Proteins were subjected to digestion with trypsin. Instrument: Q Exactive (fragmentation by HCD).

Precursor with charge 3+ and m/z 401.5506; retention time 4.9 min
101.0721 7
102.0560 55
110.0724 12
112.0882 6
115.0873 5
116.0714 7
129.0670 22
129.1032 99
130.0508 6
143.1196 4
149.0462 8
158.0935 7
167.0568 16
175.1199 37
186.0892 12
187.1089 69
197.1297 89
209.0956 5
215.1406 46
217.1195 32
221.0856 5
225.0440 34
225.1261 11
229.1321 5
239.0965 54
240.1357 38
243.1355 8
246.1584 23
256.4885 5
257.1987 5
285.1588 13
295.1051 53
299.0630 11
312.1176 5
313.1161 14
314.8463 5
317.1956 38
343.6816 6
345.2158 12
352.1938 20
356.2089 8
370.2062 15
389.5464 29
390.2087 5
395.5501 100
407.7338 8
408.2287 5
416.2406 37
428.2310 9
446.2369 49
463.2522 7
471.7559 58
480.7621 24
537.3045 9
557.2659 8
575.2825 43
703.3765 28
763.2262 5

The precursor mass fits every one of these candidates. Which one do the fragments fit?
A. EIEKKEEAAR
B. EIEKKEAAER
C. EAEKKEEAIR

EIEKKEEAAR, candidate A. In terms of matched b and y ions, the counts are 11 for A, 9 for B and 2 for C.

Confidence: confident
Interpreted peaks:
a1: 102.0560
R-NH3 immonium: 112.0882
y1-NH3: 158.0935
y1: 175.1199
a2: 215.1406
b2-H2O: 225.1261
y2-NH3: 229.1321
b2: 243.1355
y2: 246.1584
int. KK: 257.1987
y3: 317.1956
y6-NH3^2: 343.6816
y6^2: 352.1938
b6-H2O^2: 370.2062
precursor-H2O^3: 395.5501
y7^2: 416.2406
y4-H2O: 428.2310
y4: 446.2369
y8-H2O^2: 471.7559
y8^2: 480.7621
y9^2: 537.3045
y5-H2O: 557.2659
y5: 575.2825
y6: 703.3765